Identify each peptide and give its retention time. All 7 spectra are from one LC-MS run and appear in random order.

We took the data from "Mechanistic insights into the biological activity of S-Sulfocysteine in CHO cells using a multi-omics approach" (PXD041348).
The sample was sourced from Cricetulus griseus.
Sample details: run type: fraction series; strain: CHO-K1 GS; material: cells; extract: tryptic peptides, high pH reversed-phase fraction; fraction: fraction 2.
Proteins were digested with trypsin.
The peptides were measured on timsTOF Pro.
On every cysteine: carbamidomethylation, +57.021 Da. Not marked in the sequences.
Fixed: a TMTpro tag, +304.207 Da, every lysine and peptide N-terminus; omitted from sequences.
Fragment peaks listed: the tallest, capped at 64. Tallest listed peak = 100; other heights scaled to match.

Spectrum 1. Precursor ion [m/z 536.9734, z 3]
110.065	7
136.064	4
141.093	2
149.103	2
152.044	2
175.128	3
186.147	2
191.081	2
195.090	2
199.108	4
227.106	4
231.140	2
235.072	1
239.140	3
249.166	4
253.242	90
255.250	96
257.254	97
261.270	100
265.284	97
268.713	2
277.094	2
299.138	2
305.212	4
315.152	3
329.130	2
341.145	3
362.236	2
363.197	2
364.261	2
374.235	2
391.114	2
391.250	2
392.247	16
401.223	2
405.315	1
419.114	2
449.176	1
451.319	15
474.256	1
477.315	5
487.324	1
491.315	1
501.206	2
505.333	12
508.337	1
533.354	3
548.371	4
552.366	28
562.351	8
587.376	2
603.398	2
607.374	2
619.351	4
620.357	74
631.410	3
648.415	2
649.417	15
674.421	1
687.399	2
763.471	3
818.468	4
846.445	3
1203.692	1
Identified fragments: 620.357 b3; 552.366 y2; 392.247 b1; 451.319 y1; 649.417 y3; 505.333 b2; 305.212 cleaved tag; 763.471 y4; 341.145 internal PEN; 846.445 b5; 631.410 y3-H2O; 487.324 b2-H2O
Proposed peptide: SLDPENPTK
Certainty: 99%
Also possible: -
RT: 77.3 min

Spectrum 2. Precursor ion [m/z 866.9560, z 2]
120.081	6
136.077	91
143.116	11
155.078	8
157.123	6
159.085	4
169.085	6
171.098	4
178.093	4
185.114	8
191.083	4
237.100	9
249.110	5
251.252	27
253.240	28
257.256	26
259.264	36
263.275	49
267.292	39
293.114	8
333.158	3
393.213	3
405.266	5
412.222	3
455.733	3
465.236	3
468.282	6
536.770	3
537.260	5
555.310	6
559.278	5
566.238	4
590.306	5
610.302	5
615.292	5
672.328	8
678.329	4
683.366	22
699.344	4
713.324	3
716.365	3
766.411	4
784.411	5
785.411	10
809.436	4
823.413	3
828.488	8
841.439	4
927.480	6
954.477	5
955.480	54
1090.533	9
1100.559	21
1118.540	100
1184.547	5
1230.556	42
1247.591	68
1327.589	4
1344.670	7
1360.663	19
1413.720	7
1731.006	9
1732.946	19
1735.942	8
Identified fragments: 1118.540 b7; 136.077 immonium Y; 1247.591 b8; 955.480 b6; 1230.556 b8-NH3; 683.366 b3; 1360.663 b9; 293.114 internal YE; 1413.720 b10-H2O; 927.480 a6; 468.282 b1; 555.310 b2; 784.411 b4; 841.439 b5; 766.411 b4-H2O; 823.413 b5-H2O
Proposed peptide: YSQTGNYELAVAL
Certainty: 99%
Also possible: -
RT: 139.4 min

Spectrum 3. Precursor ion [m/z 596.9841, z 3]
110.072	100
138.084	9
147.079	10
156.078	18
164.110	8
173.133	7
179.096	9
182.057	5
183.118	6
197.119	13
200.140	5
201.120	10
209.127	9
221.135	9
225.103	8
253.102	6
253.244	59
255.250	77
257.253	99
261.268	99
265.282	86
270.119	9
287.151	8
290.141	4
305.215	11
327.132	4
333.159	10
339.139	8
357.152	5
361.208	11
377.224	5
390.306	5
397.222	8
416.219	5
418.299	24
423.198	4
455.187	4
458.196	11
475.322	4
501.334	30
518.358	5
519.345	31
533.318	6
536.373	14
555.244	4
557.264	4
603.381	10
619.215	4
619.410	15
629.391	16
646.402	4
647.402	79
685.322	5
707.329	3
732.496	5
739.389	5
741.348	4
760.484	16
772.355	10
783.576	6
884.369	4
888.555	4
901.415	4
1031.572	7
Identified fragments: 110.072 immonium H; 647.402 b3; 519.345 b2; 501.334 b2-H2O; 418.299 b1; 629.391 b3-H2O; 760.484 b4; 619.410 a3; 458.196 y4; 305.215 cleaved tag; 772.355 y7; 270.119 y2; 339.139 y3-H2O; 390.306 a1; 685.322 y6; 357.152 y3; 732.496 a4; 884.369 y8-NH3; 888.555 b5; 901.415 y8; 557.264 y5
Proposed peptide: LTQIQESQVTSHN
Certainty: 99%
Also possible: -
RT: 79.9 min

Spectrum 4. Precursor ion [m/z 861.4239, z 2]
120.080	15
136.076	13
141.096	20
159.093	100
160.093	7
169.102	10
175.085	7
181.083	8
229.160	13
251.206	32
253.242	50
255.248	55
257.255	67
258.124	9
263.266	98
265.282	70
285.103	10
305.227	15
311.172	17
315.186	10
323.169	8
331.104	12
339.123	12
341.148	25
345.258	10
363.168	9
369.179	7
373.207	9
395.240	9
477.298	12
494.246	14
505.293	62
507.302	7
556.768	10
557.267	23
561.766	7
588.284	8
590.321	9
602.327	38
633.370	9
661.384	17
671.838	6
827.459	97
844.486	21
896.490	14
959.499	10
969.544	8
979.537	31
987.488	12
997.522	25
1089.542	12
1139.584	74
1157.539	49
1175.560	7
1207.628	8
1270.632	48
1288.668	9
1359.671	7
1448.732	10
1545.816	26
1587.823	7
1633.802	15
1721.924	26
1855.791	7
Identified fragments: 159.093 immonium W; 827.459 b5; 505.293 b2; 1157.539 b8-H2O; 1270.632 b9-H2O; 987.488 b6; 477.298 a2; 959.499 a6; 1288.668 b9; 373.207 internal TSLA; 363.168 y3; 323.169 internal PPQ; 1175.560 b8; 1359.671 b10
Proposed peptide: AEPPQCTSLAWSA
Certainty: 99%
Also possible: -
RT: 111.9 min

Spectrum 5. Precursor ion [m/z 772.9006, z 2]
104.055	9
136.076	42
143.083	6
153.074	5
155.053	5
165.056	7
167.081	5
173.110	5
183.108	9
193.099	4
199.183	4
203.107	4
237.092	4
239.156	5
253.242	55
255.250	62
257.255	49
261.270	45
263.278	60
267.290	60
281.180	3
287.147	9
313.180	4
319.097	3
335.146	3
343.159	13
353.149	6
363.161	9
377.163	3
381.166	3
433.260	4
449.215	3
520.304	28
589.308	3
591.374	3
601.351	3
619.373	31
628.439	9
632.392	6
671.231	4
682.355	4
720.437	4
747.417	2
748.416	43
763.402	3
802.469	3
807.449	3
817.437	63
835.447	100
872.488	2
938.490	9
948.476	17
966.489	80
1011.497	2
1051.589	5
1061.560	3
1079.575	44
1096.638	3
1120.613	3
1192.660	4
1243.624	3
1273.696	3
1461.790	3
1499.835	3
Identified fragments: 835.447 b5; 966.489 b6; 817.437 b5-H2O; 1079.575 b7; 748.416 b4; 136.076 immonium Y; 619.373 b3; 520.304 b2; 948.476 b6-H2O; 104.055 immonium M; 938.490 a6; 353.149 y3; 1192.660 b8; 591.374 a3; 1061.560 b7-H2O; 807.449 a5
Proposed peptide: SQVESMLINGY
Certainty: 99%
Also possible: -
RT: 134.3 min

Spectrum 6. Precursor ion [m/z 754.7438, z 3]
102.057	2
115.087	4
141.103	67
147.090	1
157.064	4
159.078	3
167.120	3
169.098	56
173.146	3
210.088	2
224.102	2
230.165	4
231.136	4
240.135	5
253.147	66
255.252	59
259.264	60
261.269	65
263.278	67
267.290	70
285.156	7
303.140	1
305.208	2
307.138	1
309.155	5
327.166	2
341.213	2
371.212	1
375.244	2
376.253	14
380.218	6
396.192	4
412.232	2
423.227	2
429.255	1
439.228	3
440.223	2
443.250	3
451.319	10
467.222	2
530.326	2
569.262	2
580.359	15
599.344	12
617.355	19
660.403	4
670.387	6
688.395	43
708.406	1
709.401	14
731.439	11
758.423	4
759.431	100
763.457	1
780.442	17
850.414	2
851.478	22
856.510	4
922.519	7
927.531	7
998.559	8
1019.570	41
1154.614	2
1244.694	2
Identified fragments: 759.431 b6; 688.395 b5; 1019.570 y7; 851.478 y5; 617.355 b4; 780.442 y4; 580.359 y2; 376.253 b1; 709.401 y3; 599.344 b4-H2O; 731.439 a6; 451.319 y1; 998.559 b9; 922.519 y6; 927.531 b8; 670.387 b5-H2O; 240.135 internal AAP; 660.403 a5; 530.326 b3; 1154.614 b11-H2O; 327.166 internal SAAP
Proposed peptide: APGSAAPAASSAPAAAEEK
Certainty: 99%
Also possible: -
RT: 73.5 min

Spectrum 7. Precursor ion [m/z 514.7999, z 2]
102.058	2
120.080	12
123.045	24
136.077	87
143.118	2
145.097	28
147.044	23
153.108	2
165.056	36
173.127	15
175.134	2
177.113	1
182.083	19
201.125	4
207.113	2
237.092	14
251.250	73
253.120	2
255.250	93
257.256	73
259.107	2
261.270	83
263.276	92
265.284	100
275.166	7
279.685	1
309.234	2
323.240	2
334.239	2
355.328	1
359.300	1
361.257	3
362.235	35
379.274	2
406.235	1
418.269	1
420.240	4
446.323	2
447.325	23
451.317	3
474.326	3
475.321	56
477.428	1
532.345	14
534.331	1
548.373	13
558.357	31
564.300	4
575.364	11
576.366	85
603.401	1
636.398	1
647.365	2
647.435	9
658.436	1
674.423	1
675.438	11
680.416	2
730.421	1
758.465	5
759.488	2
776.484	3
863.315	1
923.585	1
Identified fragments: 136.077 immonium Y; 576.366 b3; 475.321 b2; 362.235 b1; 558.357 b3-H2O; 447.325 a2; 182.083 y1; 548.373 a3; 675.438 b4; 758.465 b5-H2O; 776.484 b5; 253.120 y2; 334.239 a1
Proposed peptide: GITVTAY
Certainty: 98%
Also possible: -
RT: 100.3 min